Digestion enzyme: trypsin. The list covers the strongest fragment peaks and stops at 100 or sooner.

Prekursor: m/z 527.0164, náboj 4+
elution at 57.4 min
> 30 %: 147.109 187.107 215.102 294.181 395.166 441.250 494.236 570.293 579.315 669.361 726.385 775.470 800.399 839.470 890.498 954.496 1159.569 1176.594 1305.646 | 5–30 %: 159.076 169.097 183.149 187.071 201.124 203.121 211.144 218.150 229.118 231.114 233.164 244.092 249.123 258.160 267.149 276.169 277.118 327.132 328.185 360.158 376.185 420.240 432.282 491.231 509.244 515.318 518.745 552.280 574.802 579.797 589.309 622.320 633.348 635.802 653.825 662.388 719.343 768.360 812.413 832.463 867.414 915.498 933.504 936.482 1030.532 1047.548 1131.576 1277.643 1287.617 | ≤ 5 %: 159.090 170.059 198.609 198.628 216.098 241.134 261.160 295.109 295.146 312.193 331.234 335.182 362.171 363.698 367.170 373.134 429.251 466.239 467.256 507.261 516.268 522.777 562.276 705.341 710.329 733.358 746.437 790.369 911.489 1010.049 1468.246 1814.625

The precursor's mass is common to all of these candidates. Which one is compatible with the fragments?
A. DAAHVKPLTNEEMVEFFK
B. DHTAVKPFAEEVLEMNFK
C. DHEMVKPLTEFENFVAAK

Best fit: A
Matches (b and y ions) = 16 for A, 1 for B and 1 for C.

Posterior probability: 99%
Peaks accounted for: [(294.181, "y2"), (441.250, "y3"), (570.293, "y4"), (669.361, "y5"), (335.182, "y5++"), (800.399, "y6"), (187.071, "b2"), (395.166, "b4"), (494.236, "b5"), (622.320, "b6"), (832.463, "b8"), (933.504, "b9"), (467.256, "b9++"), (1047.548, "b10"), (1176.594, "b11"), (1305.646, "b12"), (276.169, "y2-H2O"), (552.280, "y4-H2O"), (733.358, "y12-H2O++"), (915.498, "b9-H2O"), (1030.532, "b10-NH3"), (1159.569, "b11-NH3"), (579.797, "b11-H2O++"), (1287.617, "b12-H2O"), (710.329, "b13-NH3++"), (159.076, "a2"), (367.170, "a4"), (466.239, "a5"), (1277.643, "a12"), (312.193, "int(PLT)"), (360.158, "int(EMV)"), (373.134, "int(NEE)"), (376.185, "int(VEF)")]
Apparently also in the isolation window: VDLFM(ox)TIAK (2+), giving b2 215.102, y2 218.150, b3 328.185, y3 331.234, y4 432.282, y5 579.315, y6 726.385, y7 839.470, y8 954.496